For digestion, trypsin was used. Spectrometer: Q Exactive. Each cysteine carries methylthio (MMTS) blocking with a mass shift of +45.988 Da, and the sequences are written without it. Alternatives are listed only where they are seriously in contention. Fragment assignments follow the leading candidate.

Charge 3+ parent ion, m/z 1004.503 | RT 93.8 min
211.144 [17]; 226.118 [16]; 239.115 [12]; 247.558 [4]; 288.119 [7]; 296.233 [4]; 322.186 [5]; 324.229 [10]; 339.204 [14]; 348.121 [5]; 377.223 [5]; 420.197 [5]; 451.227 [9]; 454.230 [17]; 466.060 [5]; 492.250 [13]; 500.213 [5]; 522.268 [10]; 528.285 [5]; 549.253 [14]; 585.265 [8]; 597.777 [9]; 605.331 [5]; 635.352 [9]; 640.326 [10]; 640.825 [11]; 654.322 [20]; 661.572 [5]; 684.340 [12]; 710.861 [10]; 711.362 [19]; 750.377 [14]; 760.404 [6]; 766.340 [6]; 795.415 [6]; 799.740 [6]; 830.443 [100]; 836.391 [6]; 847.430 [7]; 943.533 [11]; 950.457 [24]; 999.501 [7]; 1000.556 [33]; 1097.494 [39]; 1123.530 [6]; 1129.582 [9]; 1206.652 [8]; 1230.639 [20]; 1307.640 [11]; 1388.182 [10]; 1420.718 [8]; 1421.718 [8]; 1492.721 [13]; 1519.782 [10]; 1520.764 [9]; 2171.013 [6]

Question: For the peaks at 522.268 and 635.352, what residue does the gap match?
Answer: The spacing of 113.084 matches leucine or isoleucine (L/I), whose residue mass is 113.084.

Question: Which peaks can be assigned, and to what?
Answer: 211.144 (int PL); 226.118 (b4++); 288.119 (int TEG); 322.186 (b3); 324.229 (int PLI); 339.204 (int IPQ); 348.121 (int AEM[Oxidation]); 377.223 (y3); 451.227 (b4); 454.230 (int PQLD); 492.250 (y4); 522.268 (b5); 549.253 (b10++); 597.777 (b11++); 605.331 (y5); 635.352 (b6); 654.322 (b12++); 684.340 (int PQLDMV); 710.861 (b13++); 750.377 (b7); 760.404 (b14++); 830.443 (y7); 943.533 (y8); 950.457 (b9); 1000.556 (y9); 1097.494 (b10); 1129.582 (y10); 1230.639 (y11); 1307.640 (b12); 1420.718 (b13); 1421.718 (b13 M+1); 1492.721 (y13); 1519.782 (b14)

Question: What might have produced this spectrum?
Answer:
#1 AIHEALDAEM[Oxidation]PLIVCITEGIPQLDMVK [high]

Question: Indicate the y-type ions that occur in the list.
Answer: y3, y4, y5, y7, y8, y9, y10, y11 and y13.

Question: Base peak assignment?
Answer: At m/z 830.443: y7, corresponding to the last 7 residues (PQLDMVK), charge 1+.

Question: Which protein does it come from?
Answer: Succinate--CoA ligase [ADP/GDP-forming] subunit alpha, mitochondrial (LOC103506896, A0A1S3CX11), residues 117 to 143.

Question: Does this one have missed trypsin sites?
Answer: None were missed.